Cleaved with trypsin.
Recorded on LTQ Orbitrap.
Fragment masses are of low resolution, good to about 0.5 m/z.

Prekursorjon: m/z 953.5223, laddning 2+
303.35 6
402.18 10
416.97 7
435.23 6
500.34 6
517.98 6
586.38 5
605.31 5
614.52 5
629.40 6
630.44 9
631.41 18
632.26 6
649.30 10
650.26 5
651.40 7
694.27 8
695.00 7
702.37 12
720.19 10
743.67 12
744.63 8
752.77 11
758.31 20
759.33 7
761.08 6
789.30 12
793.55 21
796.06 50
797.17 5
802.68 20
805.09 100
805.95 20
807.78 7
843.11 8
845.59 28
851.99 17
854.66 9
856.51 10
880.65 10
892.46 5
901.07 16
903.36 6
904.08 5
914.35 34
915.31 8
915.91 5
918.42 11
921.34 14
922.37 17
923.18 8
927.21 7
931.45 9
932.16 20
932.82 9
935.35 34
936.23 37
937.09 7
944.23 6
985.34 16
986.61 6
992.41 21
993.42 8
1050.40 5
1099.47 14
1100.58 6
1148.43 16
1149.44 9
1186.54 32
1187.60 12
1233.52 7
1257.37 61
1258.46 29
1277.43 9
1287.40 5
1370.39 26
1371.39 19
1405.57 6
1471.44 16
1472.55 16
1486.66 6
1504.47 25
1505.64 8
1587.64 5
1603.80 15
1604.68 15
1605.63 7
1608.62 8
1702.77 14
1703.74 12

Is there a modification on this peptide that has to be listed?
None.

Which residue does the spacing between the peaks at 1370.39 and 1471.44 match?
Taking the difference yields 101.05, in agreement with threonine (T), residue mass 101.05.

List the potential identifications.
TPVHTIASNAGVEGAVVVGK
How sure: 99%
Alternative assignments: none in contention

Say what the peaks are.
402.18 (y4), 416.97 (b4-H2O), 435.23 (b4), 517.98 (b5-H2O), 649.30 (b6), 650.26 (b6 isotope), 702.37 (b7-H2O), 720.19 (b7), 752.77 (b16^2), 758.31 (y8), 759.33 (y8 isotope), 789.30 (b8-H2O), 796.06 (y17-H2O^2), 805.09 (y17^2), 851.99 (b18^2), 903.36 (b9-H2O), 904.08 (b9-NH3), 914.35 (y10), 915.31 (y10 isotope), 921.34 (b9), 985.34 (y11), 992.41 (b10), 993.42 (b10 isotope), 1099.47 (y12), 1100.58 (y12 isotope), 1148.43 (b12), 1149.44 (b12 isotope), 1186.54 (y13), 1187.60 (y13 isotope), 1257.37 (y14), 1258.46 (y14 isotope), 1277.43 (b13), 1370.39 (y15), 1371.39 (y15 isotope), 1405.57 (b15), 1471.44 (y16), 1472.55 (y16 isotope), 1486.66 (b16-H2O), 1504.47 (b16), 1505.64 (b16 isotope), 1603.80 (b17), 1604.68 (b17 isotope), 1608.62 (y17), 1702.77 (b18), 1703.74 (b18 isotope)

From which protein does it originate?
Chaperonin CPN60-1, mitochondrial, putative, expressed (LOC_Os10g32550, Q7G2N7), residues 540 to 559 (shared; other genes: 1).